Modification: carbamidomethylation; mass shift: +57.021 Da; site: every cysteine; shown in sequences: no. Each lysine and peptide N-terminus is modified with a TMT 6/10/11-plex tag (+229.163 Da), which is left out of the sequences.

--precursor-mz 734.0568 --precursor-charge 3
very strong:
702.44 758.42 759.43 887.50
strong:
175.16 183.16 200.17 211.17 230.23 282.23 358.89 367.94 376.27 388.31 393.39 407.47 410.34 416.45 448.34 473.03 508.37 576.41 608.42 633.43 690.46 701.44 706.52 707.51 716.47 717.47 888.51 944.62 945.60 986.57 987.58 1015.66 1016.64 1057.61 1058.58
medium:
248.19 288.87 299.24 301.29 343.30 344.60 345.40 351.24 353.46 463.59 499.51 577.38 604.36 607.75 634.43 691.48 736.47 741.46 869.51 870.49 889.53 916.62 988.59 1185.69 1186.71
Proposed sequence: AFQGTPLAQAVEGPSENVR (prob. 99%)
Modifications: only the fixed ones
Molecular formula: C93[13C]4H155N26[15N]O31
Intensity explained: 55%
Cleavages seen: 14 of 18
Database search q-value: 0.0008
Protein: Cytochrome b-c1 complex subunit 1, mitochondrial (UQCRC1, P31930)
Precursor neutral mass: 2199.149 Da
Cleavage: one end was not made by the enzyme
Order not shown by the fragments: T5-L7, S15-E16, N17-V18
Fragment annotation:
175.16	y1
301.29	b1
351.24	y6²⁺
388.31	y3
448.34	b2
473.03	b7²⁺
576.41	b3
577.38	b3 M+1
604.36	y5
633.43	b4
634.43	b4 M+1
701.44	y6
706.52	a5
716.47	b5-H2O
741.46	y7-NH3 or b13-H2O²⁺
758.42	y7
759.43	y7 M+1
869.51	y8-H2O
887.50	y8
888.51	y8 M+1
916.62	a7
944.62	b7
945.60	b7 M+1
986.57	y9
987.58	y9 M+1
1015.66	b8
1016.64	b8 M+1
1057.61	y10
1185.69	y11

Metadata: The sample was sourced from Homo sapiens. Digest: trypsin. Spectra from Orbitrap Fusion, fragmentation method HCD. Low-resolution MS/MS; allow 0.5 m/z on fragment masses.